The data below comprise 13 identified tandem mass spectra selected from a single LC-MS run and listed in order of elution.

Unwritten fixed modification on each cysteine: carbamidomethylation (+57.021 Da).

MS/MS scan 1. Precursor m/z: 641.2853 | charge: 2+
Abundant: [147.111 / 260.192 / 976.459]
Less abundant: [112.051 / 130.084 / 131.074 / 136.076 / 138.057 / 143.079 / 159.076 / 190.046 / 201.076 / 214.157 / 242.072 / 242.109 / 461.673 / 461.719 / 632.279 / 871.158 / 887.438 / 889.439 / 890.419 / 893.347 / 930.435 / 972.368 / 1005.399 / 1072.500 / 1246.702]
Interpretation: SAM[Oxidation]SGDNVDEIK - 0.99
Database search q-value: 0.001
Fragment assignments: 147.111 (y1), 260.192 (y2), 889.439 (y8), 976.459 (y9), 159.076 (b2), 893.347 (b9), 130.084 (y1-NH3), 632.279 (p-H2O^2)

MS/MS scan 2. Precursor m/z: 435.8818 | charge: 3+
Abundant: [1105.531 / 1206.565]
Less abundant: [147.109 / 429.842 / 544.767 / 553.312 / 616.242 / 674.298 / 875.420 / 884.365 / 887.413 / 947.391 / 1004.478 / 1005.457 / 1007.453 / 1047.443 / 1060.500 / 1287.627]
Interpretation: VTTEDHAYEIK - 0.90
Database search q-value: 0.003
Fragment assignments: 875.420 (y7), 1004.478 (y8), 1105.531 (y9), 1206.565 (y10)

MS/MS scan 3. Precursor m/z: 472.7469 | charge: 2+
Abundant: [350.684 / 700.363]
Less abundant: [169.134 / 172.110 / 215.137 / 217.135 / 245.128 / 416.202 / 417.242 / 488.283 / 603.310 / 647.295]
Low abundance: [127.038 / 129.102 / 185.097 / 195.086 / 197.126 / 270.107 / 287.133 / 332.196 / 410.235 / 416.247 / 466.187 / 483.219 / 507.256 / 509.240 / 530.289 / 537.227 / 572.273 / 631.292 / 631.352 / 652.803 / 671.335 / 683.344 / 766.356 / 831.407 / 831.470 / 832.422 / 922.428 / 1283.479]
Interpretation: IMPDGVNAK - 0.99
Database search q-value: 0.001
Fragment assignments: 332.196 (y3), 488.283 (y5), 603.310 (y6), 700.363 (y7), 350.684 (y7^2), 831.407 (y8), 416.202 (y8^2), 245.128 (b2), 129.102 (y1-H2O), 683.344 (y7-NH3), 217.135 (a2), 270.107 (internal PDG), 483.219 (internal PDGVN)

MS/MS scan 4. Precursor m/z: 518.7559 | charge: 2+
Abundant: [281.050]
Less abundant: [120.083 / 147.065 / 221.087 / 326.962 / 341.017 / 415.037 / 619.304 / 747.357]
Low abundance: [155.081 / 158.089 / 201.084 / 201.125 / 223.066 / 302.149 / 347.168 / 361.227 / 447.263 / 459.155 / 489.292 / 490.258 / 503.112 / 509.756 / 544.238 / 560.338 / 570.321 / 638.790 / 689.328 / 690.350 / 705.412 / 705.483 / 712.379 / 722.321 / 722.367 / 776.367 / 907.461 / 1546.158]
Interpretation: AAFGAEEVSR - 0.90
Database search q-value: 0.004
Fragment assignments: 490.258 (y4), 619.304 (y5), 747.357 (y7), 347.168 (b4), 158.089 (y1-NH3)

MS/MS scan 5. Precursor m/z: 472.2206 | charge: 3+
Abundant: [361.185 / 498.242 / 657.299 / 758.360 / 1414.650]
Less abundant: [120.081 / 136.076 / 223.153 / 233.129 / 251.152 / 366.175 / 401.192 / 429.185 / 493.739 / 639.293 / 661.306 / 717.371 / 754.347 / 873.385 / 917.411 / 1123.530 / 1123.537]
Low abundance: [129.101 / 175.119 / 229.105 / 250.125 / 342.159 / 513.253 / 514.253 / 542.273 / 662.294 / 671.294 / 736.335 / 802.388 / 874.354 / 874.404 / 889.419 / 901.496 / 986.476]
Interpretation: SGFHIDPYHGER - 0.99
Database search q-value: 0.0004
Fragment assignments: 175.119 (y1), 361.185 (y3), 498.242 (y4), 661.306 (y5), 758.360 (y6), 873.385 (y7), 986.476 (y8), 493.739 (y8^2), 1123.530 (y9), 429.185 (b4), 542.273 (b5), 657.299 (b6), 754.347 (b7), 917.411 (b8), 639.293 (b6-H2O), 736.335 (b7-H2O), 401.192 (a4), 889.419 (a8), 1414.650 (p), 223.153 (internal HI-CO), 251.152 (internal HI), 342.159 (internal GFH), 366.175 (internal HID), 120.081 (imm. F), 136.076 (imm. Y)

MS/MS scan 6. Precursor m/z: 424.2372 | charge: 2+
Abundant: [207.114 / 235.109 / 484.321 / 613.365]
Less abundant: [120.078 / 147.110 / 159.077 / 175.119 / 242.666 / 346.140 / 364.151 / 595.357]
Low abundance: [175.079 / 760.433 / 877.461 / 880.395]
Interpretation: SFEPVIR - 0.95
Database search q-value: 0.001
Fragment assignments: 175.119 (y1), 484.321 (y4), 242.666 (y4^2), 613.365 (y5), 760.433 (y6), 235.109 (b2), 364.151 (b3), 595.357 (y5-H2O), 346.140 (b3-H2O), 207.114 (a2), 120.078 (imm. F)

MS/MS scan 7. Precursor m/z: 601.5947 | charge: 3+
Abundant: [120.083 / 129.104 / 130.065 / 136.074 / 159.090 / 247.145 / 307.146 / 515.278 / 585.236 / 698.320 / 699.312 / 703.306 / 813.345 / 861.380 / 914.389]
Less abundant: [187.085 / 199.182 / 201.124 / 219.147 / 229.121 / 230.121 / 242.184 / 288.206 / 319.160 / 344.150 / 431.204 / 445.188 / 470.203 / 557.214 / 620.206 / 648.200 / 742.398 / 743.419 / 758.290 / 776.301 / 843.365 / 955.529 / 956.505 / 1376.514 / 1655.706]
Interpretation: IKGEDCWTDLDYCK - 0.99
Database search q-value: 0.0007
Fragment assignments: 307.146 (y2), 470.203 (y3), 585.236 (y4), 698.320 (y5), 813.345 (y6), 914.389 (y7), 242.184 (b2), 703.306 (b6), 129.104 (y1-H2O), 136.074 (imm. Y), 159.090 (imm. W)

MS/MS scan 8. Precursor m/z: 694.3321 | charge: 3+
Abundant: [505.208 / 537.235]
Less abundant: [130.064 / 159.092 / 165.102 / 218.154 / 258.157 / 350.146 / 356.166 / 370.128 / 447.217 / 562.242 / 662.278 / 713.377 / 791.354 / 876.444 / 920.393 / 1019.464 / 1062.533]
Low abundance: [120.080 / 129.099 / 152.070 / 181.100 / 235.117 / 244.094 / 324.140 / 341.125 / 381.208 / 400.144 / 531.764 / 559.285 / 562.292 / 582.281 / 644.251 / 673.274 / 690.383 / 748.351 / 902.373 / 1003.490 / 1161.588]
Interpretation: ADKPSTLYWVETQDGGDAK - 0.90
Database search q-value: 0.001
Fragment assignments: 218.154 (y2), 447.217 (y5), 562.242 (y6), 791.354 (y8), 920.393 (y9), 1019.464 (y10), 713.377 (b7), 876.444 (b8), 1062.533 (b9), 531.764 (b9^2), 1161.588 (b10), 673.274 (y7-NH3), 902.373 (y9-H2O), 582.281 (b6-H2O), 244.094 (internal GDA), 159.092 (imm. W)

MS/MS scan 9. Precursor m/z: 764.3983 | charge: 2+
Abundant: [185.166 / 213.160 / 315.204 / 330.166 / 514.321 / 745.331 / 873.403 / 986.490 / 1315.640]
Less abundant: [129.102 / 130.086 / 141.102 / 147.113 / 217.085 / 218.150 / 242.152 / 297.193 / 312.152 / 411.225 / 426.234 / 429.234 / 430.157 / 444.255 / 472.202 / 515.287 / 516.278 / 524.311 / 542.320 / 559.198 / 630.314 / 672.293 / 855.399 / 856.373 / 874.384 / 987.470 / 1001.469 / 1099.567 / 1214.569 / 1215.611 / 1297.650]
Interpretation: VLTDIIQDDAEPAK - 0.99
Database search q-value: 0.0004
Fragment assignments: 147.113 (y1), 218.150 (y2), 315.204 (y3), 515.287 (y5), 630.314 (y6), 745.331 (y7), 873.403 (y8), 986.490 (y9), 1099.567 (y10), 1214.569 (y11), 1315.640 (y12), 213.160 (b2), 429.234 (b4), 542.320 (b5), 129.102 (y1-H2O), 130.086 (y1-NH3), 297.193 (y3-H2O), 426.234 (y4-H2O), 855.399 (y8-H2O), 856.373 (y8-NH3), 1297.650 (y12-H2O), 411.225 (b4-H2O), 524.311 (b5-H2O), 185.166 (a2), 217.085 (internal TD), 242.152 (internal IQ), 330.166 (internal LTD), 430.157 (internal QDDA), 472.202 (internal IQDD)

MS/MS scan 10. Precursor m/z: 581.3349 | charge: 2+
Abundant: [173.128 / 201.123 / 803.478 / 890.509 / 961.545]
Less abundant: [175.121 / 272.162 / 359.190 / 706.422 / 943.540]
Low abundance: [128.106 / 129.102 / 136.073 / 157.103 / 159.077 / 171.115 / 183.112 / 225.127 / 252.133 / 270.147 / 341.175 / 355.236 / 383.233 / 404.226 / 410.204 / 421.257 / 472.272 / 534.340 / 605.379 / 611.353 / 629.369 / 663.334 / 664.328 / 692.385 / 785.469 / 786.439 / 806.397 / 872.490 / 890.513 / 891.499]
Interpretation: TVASPTAIFVR - 0.99
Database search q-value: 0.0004
Fragment assignments: 175.121 (y1), 421.257 (y3), 534.340 (y4), 605.379 (y5), 706.422 (y6), 803.478 (y7), 890.509 (y8), 961.545 (y9), 201.123 (b2), 272.162 (b3), 359.190 (b4), 404.226 (y3-NH3), 785.469 (y7-H2O), 786.439 (y7-NH3), 872.490 (y8-H2O), 943.540 (y9-H2O), 472.272 (y9-H2O^2), 183.112 (b2-H2O), 341.175 (b4-H2O), 173.128 (a2), 159.077 (internal AS), 171.115 (internal VA), 252.133 (internal PTA-H2O), 270.147 (internal PTA), 629.369 (internal PTAIFV)

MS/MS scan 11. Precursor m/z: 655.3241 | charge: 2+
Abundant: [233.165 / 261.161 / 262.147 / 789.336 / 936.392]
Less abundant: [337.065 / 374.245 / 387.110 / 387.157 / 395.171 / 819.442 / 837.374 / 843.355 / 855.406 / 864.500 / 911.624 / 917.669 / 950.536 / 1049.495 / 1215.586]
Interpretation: LFLFPEGEDSR - 0.90
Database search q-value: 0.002
Fragment assignments: 262.147 (y2), 789.336 (y7), 395.171 (y7^2), 936.392 (y8), 1049.495 (y9), 261.161 (b2), 374.245 (b3), 233.165 (a2)

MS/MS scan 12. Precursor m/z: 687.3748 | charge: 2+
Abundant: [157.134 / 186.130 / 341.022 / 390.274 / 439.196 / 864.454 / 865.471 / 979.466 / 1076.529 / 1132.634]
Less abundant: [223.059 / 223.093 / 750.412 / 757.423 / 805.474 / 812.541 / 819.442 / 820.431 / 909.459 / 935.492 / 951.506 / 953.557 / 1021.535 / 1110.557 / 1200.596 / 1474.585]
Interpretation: AILPDNFTVLDR - 0.90
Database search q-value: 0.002
Fragment assignments: 750.412 (y6), 864.454 (y7), 979.466 (y8), 1076.529 (y9), 157.134 (a2)

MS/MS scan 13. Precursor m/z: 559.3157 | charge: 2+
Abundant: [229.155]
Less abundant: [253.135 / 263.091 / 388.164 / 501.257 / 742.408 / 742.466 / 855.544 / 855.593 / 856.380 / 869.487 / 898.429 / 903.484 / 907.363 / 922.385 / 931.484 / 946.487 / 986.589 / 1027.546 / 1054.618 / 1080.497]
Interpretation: MMLLNVLQR - 0.90
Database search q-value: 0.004
Fragment assignments: 742.466 (y6), 855.544 (y7), 986.589 (y8), 263.091 (b2)

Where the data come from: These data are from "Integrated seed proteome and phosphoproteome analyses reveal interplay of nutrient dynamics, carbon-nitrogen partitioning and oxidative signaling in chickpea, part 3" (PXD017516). Sample source (organism): Cicer arietinum. Phosphoproteome study of chickpea seeds across three sequential developmental phases (nutrient synthesis, accumulation and utilization), spanning the photoheterotrophic developing seed to mature and germinating seeds. TiO2-enriched phosphopeptides from each phase were analysed in triplicate. The enzyme used for digestion was trypsin. Tandem mass spectra were obtained on TripleTOF 6600.